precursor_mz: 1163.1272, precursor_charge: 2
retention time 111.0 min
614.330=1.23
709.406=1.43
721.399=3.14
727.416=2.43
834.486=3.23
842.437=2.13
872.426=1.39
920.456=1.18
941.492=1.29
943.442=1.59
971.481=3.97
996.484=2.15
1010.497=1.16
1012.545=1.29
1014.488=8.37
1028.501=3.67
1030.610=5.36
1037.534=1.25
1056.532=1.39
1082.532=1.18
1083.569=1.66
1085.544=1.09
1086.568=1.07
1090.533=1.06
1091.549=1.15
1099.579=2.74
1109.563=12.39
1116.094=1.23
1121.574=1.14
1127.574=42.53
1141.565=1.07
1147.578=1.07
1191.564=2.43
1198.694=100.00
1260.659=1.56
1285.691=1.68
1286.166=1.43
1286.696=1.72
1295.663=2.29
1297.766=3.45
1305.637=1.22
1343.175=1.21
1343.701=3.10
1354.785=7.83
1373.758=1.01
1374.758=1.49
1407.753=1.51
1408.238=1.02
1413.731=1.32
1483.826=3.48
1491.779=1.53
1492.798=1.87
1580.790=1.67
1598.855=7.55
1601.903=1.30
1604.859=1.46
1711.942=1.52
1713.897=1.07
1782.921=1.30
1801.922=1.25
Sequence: WTALAAIDEGVPAPVISAALFGR (prob. 0.90)
PTMs: none; Chemical formula: C108H169N27O30; Calculated monoisotopic mass: 2324.2529 Da; Explained intensity: 78%; Bonds covered: 9 of 22; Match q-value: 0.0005; Observed mass: 2324.240 Da; Residues the ladder does not order: W1-A6, P12-A13, P14-V15, S17-R23
Assignments:
m/z 721.399: y7
m/z 834.486: y8
m/z 1030.610: y10
m/z 1198.694: y12
m/z 1297.766: y13
m/z 1354.785: y14
m/z 1483.826: y15
m/z 1598.855: y16
m/z 1711.942: y17
m/z 614.330: b6
m/z 727.416: b7
m/z 842.437: b8
m/z 971.481: b9
m/z 1028.501: b10
m/z 1127.574: b11
m/z 1295.663: b13
m/z 1491.779: b15
m/z 1604.859: b16
m/z 709.406: b7-H2O
m/z 1010.497: b10-H2O
m/z 1109.563: b11-H2O
m/z 1099.579: a11

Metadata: Conditions of this sample: organism: acid mine drainage microbial community; material: biofilm; time: time point 0; setting: laboratory bioreactor, 40 °C, aerobic. The proteins had been digested by trypsin. Instrument used: LTQ Orbitrap Velos. Fragmentation used: CID.